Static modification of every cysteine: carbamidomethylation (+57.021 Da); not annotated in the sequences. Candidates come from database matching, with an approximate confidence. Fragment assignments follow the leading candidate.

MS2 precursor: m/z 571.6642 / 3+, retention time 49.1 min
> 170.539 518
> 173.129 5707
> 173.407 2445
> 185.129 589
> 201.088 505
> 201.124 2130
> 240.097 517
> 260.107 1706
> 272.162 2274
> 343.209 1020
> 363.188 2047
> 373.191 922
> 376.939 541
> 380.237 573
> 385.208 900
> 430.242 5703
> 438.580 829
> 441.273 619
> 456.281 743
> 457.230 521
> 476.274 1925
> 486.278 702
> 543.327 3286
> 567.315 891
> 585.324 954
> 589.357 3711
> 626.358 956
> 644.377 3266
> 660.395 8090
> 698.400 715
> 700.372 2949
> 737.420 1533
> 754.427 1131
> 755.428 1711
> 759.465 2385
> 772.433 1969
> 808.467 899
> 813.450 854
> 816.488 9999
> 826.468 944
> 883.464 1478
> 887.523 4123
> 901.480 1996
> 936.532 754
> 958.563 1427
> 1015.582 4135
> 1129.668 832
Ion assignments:
y3	363.188
y4	476.274
y5	589.357
y6	660.395
y7	759.465
y7^2+	380.237
y8	816.488
y9	887.523
y10	958.563
y11	1015.582
b2	201.124
b3	272.162
b5	456.281
b6	585.324
b7	698.400
b8	755.428
b9	826.468
b6-H2O	567.315
b8-H2O	737.420
b9-H2O	808.467
a2	173.129
internal IA	185.129
internal AE	201.088
internal ALAE	385.208
Suggested sequence: SIALAELGAAGVALLSEK
Match confidence: 99%
Other candidates: -
PTMs: none
Molecular formula: C76H133N19O25
Calculated monoisotopic mass: 1711.9720 Da
Mass error: -0.7 ppm
Explained intensity: 62%
Bonds covered: 13 of 17
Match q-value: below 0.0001
Source protein: Short chain dehydrogenase (FEAC_14400, A0A0D8FU45)
Location: 216-233
Observed mass: 1711.971 Da
Residues whose order the peaks leave open: S1-I2, L4-A5, S16-K18
Probably co-isolated: MQIIDVIEQTISAPR (3+), giving b2 260.107, y3 343.209, b3 373.191, y4 430.242, b4 486.278, y5 543.327, y6 644.377, b6 700.372, y7 772.433, y8 901.480

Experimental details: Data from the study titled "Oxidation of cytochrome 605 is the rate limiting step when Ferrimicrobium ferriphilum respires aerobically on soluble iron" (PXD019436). Sample origin: Ferrimicrobium acidiphilum DSM 19497. The sample: strain: DSM 19497; material: cells. The proteins were cleaved with trypsin. Recorded with HCD fragmentation (instrument: Orbitrap Fusion).